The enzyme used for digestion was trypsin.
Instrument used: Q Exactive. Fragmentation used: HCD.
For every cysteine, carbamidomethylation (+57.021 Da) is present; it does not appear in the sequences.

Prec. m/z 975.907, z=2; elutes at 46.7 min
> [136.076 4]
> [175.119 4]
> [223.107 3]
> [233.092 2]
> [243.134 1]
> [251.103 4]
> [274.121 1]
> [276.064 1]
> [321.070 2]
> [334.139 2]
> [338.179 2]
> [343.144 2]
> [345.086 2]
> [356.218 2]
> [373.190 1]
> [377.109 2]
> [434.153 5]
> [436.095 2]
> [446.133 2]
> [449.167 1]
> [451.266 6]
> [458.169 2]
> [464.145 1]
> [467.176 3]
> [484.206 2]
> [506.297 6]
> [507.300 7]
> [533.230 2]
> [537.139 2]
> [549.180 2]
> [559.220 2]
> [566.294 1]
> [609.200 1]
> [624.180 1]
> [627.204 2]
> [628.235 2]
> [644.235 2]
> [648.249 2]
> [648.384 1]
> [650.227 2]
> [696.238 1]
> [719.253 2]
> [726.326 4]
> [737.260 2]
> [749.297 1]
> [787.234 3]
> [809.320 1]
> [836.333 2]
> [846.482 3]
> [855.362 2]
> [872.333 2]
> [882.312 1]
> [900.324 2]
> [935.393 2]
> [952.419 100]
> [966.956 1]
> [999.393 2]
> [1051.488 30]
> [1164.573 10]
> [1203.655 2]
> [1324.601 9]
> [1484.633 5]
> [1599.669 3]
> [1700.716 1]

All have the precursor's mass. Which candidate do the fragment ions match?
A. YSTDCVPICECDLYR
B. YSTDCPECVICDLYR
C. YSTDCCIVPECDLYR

Answer: C
Per candidate, the matched b and y ions number 13 for A, 12 for B and 19 for C.

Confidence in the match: almost certain, 99%
Peak labels: 952.419 y7, 1051.488 y8, 1164.573 y9, 1324.601 y10, 451.266 y3, 1484.633 y11, 434.153 internal-CCI, 726.326 y5, 136.076 Imm-Y, 175.119 y1, 251.103 b2, 467.176 b4, 787.234 b6, 1599.669 y12, 223.107 a2, 321.070 internal-CC, 436.095 internal-DCC, 334.139 b3-H2O, 900.324 b7, 872.333 a7, 855.362 y6, 935.393 y7-NH3, 338.179 y2, 627.204 b5, 549.180 internal-DCCI, 537.139 internal-TDCC, 233.092 b2-H2O, 999.393 b8, 274.121 internal-CI, 449.167 b4-H2O, 373.190 internal-CIV, 464.145 internal-STDC, 882.312 b7-H2O, 609.200 b5-H2O, 276.064 internal-DC, 566.294 y4, 1700.716 y13